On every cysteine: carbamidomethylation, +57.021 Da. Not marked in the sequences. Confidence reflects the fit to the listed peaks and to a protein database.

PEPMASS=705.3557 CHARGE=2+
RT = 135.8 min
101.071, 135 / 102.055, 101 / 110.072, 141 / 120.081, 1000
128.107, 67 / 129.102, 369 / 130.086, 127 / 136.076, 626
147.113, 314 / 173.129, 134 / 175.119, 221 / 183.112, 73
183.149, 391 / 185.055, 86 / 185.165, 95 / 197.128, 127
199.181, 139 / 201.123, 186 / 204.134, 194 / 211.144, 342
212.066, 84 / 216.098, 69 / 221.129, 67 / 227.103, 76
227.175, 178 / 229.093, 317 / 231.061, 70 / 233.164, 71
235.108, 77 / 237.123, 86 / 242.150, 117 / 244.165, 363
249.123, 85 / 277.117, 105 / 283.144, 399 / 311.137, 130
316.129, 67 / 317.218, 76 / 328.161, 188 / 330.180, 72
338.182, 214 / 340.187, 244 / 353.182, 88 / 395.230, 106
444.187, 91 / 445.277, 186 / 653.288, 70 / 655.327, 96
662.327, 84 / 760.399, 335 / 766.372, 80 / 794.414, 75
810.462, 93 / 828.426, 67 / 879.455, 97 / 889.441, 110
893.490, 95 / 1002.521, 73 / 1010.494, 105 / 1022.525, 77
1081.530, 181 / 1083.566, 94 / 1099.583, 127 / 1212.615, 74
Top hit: FYPLEPW(diox)QIGK - 0.90
Calculated monoisotopic mass: 1408.7027 Da
Share of listed intensity explained: 44%
Backbone bonds with an ion: 8 of 10
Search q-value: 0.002
Neutral mass: 1408.697 Da
Stretches of unproven order: F1-Y2, P6-W7
Interpreted peaks: 101.071 Q immonium | 102.055 E immonium | 120.081 F immonium | 129.102 y1-H2O | 130.086 y1-NH3 | 136.076 Y immonium | 147.113 y1 | 204.134 y2 | 283.144 a2 | 311.137 b2 | 317.218 y3 | 340.187 PLE internal | 444.187 PW(diox)Q internal | 445.277 y4 | 760.399 y6 | 889.441 y7 | 1002.521 y8 | 1099.583 y9

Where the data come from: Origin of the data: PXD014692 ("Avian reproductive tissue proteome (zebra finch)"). Derived from Taeniopygia guttata. Recorded for this sample: run type: fraction series; extract: RIPA buffer protein extract, SDS-PAGE in-gel tryptic digest. The proteins underwent trypsin digestion. Peptides were fragmented with HCD and the spectra were recorded on Q Exactive.